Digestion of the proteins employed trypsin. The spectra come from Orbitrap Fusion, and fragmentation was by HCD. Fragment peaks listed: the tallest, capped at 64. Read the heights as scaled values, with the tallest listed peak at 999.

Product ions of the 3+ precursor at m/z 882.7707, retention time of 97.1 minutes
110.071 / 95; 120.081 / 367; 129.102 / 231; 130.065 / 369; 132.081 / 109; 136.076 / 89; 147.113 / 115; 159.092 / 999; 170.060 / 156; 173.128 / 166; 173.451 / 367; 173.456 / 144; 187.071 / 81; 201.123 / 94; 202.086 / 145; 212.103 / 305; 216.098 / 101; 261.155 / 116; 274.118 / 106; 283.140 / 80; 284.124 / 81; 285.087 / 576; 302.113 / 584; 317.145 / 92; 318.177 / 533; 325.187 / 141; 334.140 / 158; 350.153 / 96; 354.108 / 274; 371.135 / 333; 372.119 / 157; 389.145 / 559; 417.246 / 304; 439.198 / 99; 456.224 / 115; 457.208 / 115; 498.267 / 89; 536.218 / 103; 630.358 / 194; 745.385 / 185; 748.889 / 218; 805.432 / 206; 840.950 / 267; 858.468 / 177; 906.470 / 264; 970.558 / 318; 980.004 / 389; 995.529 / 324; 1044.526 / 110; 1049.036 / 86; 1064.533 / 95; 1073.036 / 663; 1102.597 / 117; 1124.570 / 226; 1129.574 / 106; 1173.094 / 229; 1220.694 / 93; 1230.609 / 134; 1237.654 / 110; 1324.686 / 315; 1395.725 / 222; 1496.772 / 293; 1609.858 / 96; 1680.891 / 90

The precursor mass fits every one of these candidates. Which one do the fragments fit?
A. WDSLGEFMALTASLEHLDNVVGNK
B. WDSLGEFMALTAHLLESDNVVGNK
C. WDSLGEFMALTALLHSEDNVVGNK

(A)
Matching the b and y ions to the spectrum gives 28 for A, 23 for B and 23 for C.

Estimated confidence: very strong
Peak assignments: 147.113 [y1] | 261.155 [y2] | 318.177 [y3] | 417.246 [y4] | 630.358 [y6] | 745.385 [y7] | 858.468 [y8] | 995.529 [y9] | 498.267 [y9++] | 1124.570 [y10] | 1237.654 [y11] | 1324.686 [y12] | 1395.725 [y13] | 1496.772 [y14] | 748.889 [y14++] | 1609.858 [y15] | 805.432 [y15++] | 1680.891 [y16] | 840.950 [y16++] | 906.470 [y17++] | 980.004 [y18++] | 1044.526 [y19++] | 1073.036 [y20++] | 1129.574 [y21++] | 1173.094 [y22++] | 1230.609 [y23++] | 302.113 [b2] | 389.145 [b3] | 129.102 [y1-H2O] | 371.135 [b3-H2O] | 274.118 [a2] | 173.128 [int SL-CO] | 187.071 [int GE] | 201.123 [int SL] | 334.140 [int GEF] | 350.153 [int FMA] | 110.071 [H immonium] | 120.081 [F immonium] | 159.092 [W immonium]